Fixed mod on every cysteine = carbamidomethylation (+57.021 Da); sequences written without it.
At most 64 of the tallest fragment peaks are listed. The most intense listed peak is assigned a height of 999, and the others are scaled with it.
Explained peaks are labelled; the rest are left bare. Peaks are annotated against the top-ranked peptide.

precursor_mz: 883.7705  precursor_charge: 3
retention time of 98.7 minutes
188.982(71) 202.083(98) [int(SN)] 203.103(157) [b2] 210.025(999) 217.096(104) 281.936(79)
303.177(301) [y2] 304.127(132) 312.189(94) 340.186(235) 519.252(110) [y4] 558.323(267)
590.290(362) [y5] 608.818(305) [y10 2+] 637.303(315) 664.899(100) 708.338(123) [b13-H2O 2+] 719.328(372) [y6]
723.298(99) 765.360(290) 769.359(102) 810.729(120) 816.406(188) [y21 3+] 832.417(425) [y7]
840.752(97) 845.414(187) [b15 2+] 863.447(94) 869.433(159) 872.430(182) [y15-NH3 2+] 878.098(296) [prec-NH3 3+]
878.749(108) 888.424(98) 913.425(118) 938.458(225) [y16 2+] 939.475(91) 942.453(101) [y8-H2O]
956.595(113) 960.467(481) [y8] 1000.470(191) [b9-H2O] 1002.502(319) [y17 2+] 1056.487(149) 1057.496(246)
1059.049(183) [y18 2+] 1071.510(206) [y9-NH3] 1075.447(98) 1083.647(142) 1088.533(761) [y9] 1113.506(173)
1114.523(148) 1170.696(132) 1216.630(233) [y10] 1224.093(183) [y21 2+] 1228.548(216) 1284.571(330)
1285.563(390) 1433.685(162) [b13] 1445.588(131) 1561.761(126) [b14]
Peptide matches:
1) TTSDQLKDETSNLKQQLEASEQR (confidence 0.99)
Modifications: none
Formula: C107H181N33O45
Mass error: +0.3 ppm
Intensity explained: 51%
Bond coverage: 12 of 22
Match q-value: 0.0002
Precursor neutral mass: 2648.290 Da
Probable second peptide in the scan: FSSCGGGGGSFGAGGGFGSR [z=2] - y7 637.303, y9 765.360, y12 1056.487, y13 1113.506, y16 1284.571

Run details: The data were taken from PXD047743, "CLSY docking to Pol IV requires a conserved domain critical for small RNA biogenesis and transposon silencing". The sample derives from Arabidopsis thaliana. Recorded for this sample: material: flowers, immunoprecipitated. Digestion of the proteins employed trypsin. Instrument of acquisition: Q Exactive.